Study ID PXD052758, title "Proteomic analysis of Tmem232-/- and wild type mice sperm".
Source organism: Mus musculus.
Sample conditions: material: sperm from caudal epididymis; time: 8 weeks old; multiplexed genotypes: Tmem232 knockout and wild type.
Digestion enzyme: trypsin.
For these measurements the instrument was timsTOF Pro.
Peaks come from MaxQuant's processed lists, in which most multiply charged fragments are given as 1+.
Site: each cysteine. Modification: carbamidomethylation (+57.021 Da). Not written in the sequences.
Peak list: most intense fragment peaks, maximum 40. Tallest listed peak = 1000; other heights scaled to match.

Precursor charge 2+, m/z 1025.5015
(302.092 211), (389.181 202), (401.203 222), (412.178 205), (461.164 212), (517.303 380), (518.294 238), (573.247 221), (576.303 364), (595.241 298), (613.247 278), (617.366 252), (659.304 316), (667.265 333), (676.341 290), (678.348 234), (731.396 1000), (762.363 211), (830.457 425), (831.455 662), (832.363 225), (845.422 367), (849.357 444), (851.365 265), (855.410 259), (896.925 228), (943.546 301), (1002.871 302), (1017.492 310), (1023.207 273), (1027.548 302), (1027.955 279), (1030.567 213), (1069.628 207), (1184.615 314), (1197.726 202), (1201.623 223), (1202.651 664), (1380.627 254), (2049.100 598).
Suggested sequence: ELGEDSAFGNSLVDVGEALK
Assignment confidence: strong
PTMs: none
Molecular formula: C88H140N22O34
Calculated mass: 2048.9902 Da
Error: -0.9 ppm
Intensity explained: 28%
Source protein: Endophilin-A3 (Sh3gl3, Q62421)
Protein positions: 103-122
Protein's organism: Mus musculus
Neutral mass: 2048.988 Da
Explained peaks: 517.303 (y_5), 613.247 (b_6-H2O), 731.396 (y_7), 830.457 (y_8), 849.357 (b_8), 943.546 (y_9), 1030.567 (y_10), 1184.615 (y_12-NH3), 1201.623 (y_12)